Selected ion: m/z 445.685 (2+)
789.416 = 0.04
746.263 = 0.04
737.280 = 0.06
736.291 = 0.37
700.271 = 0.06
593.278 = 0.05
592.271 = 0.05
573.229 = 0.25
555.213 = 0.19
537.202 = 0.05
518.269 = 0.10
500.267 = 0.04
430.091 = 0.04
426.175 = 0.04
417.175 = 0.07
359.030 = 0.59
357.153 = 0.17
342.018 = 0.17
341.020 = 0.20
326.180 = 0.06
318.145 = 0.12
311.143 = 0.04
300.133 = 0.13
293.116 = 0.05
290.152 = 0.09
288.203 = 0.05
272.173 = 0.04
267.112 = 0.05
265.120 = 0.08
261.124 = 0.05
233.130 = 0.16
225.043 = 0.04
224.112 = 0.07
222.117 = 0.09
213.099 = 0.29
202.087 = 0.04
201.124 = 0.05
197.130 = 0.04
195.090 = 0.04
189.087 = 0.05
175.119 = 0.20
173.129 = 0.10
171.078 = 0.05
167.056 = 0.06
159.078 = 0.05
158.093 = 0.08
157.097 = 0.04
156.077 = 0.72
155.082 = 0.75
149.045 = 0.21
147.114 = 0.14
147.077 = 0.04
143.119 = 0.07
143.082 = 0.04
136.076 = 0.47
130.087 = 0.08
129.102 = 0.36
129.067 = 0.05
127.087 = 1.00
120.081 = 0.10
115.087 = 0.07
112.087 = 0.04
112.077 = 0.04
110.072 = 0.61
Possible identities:
#1 GPYESGSGH, firm, 99%
Mods: none; Theoretical neutral mass: 889.3566 Da; Explained intensity: 59%; Cleavages seen: 7 of 8; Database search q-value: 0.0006; Protein match: Hornerin (HRNR, Q86YZ3); Protein's organism: Homo sapiens; Observed mass: 889.355 Da; Cleavage: one end was not made by the enzyme
Matched peaks: 110.072 immonium H, 127.087 a2, 136.076 immonium Y, 155.082 b2, 156.077 y1, 195.090 y2-H2O, 213.099 y2, 233.130 int. PY-CO, 261.124 int. PY, 265.120 int. YE-CO, 290.152 a3, 293.116 int. YE, 300.133 y3, 318.145 b3, 357.153 y4, 417.175 y8++, 426.175 y5-H2O, 555.213 y6-H2O, 573.229 y6, 736.291 y7

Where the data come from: Organism(s): Homo sapiens. Sample details: material: laser-microdissected kidney biopsy tissue (FFPE); clinical group: idiopathic nephrotic syndrome. Digest: trypsin. Spectra were recorded on Orbitrap Exploris 480 using HCD fragmentation.